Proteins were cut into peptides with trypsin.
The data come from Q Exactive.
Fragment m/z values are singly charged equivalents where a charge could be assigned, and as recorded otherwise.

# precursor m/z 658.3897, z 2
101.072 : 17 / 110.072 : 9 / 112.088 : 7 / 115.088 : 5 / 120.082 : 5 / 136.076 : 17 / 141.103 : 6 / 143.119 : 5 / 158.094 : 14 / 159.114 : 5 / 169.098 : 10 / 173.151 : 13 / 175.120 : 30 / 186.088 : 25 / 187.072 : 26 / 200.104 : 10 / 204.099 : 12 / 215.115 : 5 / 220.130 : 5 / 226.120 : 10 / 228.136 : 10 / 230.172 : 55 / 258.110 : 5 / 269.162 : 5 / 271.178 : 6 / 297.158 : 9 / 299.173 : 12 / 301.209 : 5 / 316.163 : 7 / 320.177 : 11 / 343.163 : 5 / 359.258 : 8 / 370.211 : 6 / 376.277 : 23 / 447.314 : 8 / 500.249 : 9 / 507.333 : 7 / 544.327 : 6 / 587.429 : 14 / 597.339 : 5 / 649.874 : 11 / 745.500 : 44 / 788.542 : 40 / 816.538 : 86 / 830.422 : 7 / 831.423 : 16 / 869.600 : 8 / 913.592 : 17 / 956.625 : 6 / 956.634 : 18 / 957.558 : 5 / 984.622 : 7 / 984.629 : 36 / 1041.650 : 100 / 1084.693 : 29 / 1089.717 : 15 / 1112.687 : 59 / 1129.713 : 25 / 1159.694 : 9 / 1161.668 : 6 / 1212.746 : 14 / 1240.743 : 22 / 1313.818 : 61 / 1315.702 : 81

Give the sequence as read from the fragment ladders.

Given a precursor m/z of 658.3897 and a charge of 2+, the neutral mass equals 1314.765 Da.

The b-ion series, read from the N-terminus, with a start of 1.007 (one proton):
b1 587.429: +586.422 = K(+229.16) with the terminal +229.16
b3 745.500: +158.071 = a gap, perhaps A + S, or G + T
b4 816.538: +71.038 = A
b5 913.592: +97.054 = P
b6 984.622: +71.030 = A
b7 1041.650: +57.028 = G
b8 1112.687: +71.037 = A
b9 1240.743: +128.056 = Q
From the last b ion up to MH+ less water: 57.02 = G

Sequence with mass gaps: [+229.1629]-K[+229.1629]<gap 158.071>APAGAQG.

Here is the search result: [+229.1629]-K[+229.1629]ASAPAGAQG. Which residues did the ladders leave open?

- AS: calculated 158.069, observed 158.071
Calculated mass 1314.766 Da; observed 1314.765 Da.

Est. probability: 99%
Assignments: 204.099: y2 +QG; 500.249: y6; 587.429: b1 +[+229.1629]-K[+229.1629]; 745.500: b3 +AS; 816.538: b4 +A; 913.592: b5 +P; 984.622: b6 +A; 1041.650: b7 +G; 1112.687: b8 +A; 1240.743: b9 +Q; 186.088: y2-H2O; 187.072: y2-NH3; 258.110: y3-NH3; 788.542: a4; 956.634: a6; 1084.693: a8; 1212.746: a9; 649.874: precursor-NH3^2; 200.104: internal AGA; 226.120: internal PAG; 297.158: internal APAG; 101.072: Q immonium; 230.172: intact tag